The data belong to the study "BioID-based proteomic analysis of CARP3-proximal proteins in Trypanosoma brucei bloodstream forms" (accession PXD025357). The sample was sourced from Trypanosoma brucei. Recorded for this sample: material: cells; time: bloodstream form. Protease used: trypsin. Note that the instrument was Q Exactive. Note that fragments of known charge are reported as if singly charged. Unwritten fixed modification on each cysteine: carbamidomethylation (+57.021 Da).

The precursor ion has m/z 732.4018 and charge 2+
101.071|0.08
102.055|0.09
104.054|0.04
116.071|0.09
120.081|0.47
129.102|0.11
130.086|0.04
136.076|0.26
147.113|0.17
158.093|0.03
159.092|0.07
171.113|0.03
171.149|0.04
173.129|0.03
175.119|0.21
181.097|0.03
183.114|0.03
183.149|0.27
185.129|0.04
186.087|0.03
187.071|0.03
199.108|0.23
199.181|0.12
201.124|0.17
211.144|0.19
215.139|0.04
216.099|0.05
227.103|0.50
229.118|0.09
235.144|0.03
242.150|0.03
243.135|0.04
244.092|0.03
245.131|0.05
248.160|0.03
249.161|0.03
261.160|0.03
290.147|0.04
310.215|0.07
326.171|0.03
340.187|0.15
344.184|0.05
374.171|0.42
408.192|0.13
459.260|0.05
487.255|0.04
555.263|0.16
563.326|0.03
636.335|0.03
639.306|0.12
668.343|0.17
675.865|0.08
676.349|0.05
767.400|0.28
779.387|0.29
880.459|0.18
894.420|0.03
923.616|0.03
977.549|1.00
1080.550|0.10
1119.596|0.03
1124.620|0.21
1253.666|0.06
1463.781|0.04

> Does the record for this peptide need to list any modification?
No modification to report.

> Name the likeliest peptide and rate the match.
IPEFPIVLFCTK
Certainty: very strong, 99%

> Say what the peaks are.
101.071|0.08 [?]
102.055|0.09 [Imm-E]
104.054|0.04 [?]
116.071|0.09 [?]
120.081|0.47 [Imm-F]
129.102|0.11 [y1-H2O]
130.086|0.04 [y1-NH3]
136.076|0.26 [?]
147.113|0.17 [y1]
158.093|0.03 [?]
159.092|0.07 [?]
171.113|0.03 [?]
171.149|0.04 [?]
173.129|0.03 [?]
175.119|0.21 [?]
181.097|0.03 [?]
183.114|0.03 [?]
183.149|0.27 [a2]
185.129|0.04 [?]
186.087|0.03 [?]
187.071|0.03 [?]
199.108|0.23 [int. PE-CO]
199.181|0.12 [?]
201.124|0.17 [?]
211.144|0.19 [b2]
215.139|0.04 [?]
216.099|0.05 [?]
227.103|0.50 [int. PE]
229.118|0.09 [?]
235.144|0.03 [?]
242.150|0.03 [?]
243.135|0.04 [?]
244.092|0.03 [?]
245.131|0.05 [?]
248.160|0.03 [y2]
249.161|0.03 [?]
261.160|0.03 [int. LF]
290.147|0.04 [?]
310.215|0.07 [int. PIV]
326.171|0.03 [?]
340.187|0.15 [b3]
344.184|0.05 [?]
374.171|0.42 [int. PEF]
408.192|0.13 [y3]
459.260|0.05 [a4]
487.255|0.04 [b4]
555.263|0.16 [y4]
563.326|0.03 [?]
636.335|0.03 [?]
639.306|0.12 [?]
668.343|0.17 [y5]
675.865|0.08 [y11++]
676.349|0.05 [?]
767.400|0.28 [?]
779.387|0.29 [?]
880.459|0.18 [?]
894.420|0.03 [?]
923.616|0.03 [?]
977.549|1.00 [y8]
1080.550|0.10 [?]
1119.596|0.03 [?]
1124.620|0.21 [y9]
1253.666|0.06 [y10]
1463.781|0.04 [?]

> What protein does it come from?
Lysine decarboxylase-like protein (Tb05.30H13.580, Q57VB7), residues 267 to 278.